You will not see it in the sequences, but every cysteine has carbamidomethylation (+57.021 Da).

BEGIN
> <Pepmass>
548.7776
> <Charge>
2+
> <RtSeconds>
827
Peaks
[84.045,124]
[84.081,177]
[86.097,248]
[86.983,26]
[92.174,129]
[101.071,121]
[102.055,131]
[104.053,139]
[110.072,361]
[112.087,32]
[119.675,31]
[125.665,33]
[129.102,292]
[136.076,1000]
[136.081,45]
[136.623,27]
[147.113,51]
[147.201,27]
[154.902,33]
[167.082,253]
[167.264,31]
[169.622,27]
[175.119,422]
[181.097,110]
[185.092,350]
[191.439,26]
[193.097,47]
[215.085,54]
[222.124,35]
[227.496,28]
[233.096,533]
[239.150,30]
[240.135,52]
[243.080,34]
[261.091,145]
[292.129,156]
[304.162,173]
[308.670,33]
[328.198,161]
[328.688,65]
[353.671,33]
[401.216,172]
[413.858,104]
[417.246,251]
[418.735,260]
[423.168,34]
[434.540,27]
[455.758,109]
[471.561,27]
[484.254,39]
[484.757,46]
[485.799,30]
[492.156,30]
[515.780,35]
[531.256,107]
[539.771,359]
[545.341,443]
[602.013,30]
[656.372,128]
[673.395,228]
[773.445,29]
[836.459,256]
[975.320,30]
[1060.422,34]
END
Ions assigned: 175.119 (y1); 304.162 (y2); 417.246 (y3); 545.341 (y4); 673.395 (y5); 836.459 (y6); 418.735 (y6²⁺); 484.254 (y7²⁺); 261.091 (b2); 656.372 (y5-NH3); 328.198 (y5-H2O²⁺); 328.688 (y5-NH3²⁺); 243.080 (b2-H2O); 102.055 (a1); 233.096 (a2); 539.771 (precursor-H2O²⁺); 292.129 (int(YQ)); 423.168 (int(MYQ)); 84.045 (Imm-E-H2O); 84.081 (Imm-K-NH3); 86.097 (Imm-L/I); 101.071 (Imm-Q); 104.053 (Imm-M); 112.087 (Imm-R-NH3); 136.076 (Imm-Y); 484.757 (y7²⁺ iso1)
Possible identities:
* EMYQKLER (confidence 99%)
Chemical formula: C47H77N13O15S | Share of listed intensity explained: 66% | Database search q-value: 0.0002 | Neutral mass: 1095.541 Da | Order taken from the database: none

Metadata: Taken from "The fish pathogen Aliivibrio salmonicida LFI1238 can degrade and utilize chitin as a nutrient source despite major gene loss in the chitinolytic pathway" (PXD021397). The sample was obtained from Aliivibrio salmonicida LFI1238. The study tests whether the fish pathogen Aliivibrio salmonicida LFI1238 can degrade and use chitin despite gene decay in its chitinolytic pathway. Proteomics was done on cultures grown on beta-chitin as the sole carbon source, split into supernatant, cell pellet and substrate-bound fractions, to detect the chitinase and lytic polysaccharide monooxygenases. Conditions of this sample: strain: LFI1238; medium: minimal medium with 1% beta-chitin as sole carbon source; time: mid-exponential phase. The peptides result from digestion with trypsin. Peptides were fragmented with HCD and the spectra were recorded on Q Exactive.